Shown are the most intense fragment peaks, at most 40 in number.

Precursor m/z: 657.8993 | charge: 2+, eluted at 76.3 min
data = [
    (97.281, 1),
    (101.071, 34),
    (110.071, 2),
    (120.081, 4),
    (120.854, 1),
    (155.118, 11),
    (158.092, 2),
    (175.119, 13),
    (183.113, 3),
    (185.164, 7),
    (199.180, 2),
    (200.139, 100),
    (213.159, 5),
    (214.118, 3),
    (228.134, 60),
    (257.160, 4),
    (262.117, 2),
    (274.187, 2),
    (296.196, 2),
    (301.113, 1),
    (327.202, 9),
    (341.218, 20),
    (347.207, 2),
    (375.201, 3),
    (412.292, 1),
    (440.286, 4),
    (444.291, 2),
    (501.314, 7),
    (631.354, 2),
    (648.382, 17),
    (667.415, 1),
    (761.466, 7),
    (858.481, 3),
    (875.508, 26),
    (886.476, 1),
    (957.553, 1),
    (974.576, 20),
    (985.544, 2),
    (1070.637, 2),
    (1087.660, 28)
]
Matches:
* (cam)-AVLVNIFGGIVR, fair
Peaks accounted for:
101.07 → a1
120.08 → imm(F)
158.09 → y1-17
175.12 → y1
185.16 → internal-VL-28
200.14 → a2
213.16 → internal-VL
214.12 → internal-VN
228.13 → b2
257.16 → y2-17
262.12 → internal-FGG
274.19 → y2
327.20 → internal-LVN
341.22 → b3
375.20 → internal-NIF
412.29 → a4
440.29 → b4
444.29 → y4
501.31 → y5
631.35 → y6-17
648.38 → y6
667.42 → b6
761.47 → y7
858.48 → y8-17
875.51 → y8
957.55 → y9-17
974.58 → y9
1070.64 → y10-17
1087.66 → y10

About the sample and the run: The sample was sourced from Escherichia coli. The protease here was trypsin. Instrument and fragmentation method: Q Exactive, HCD.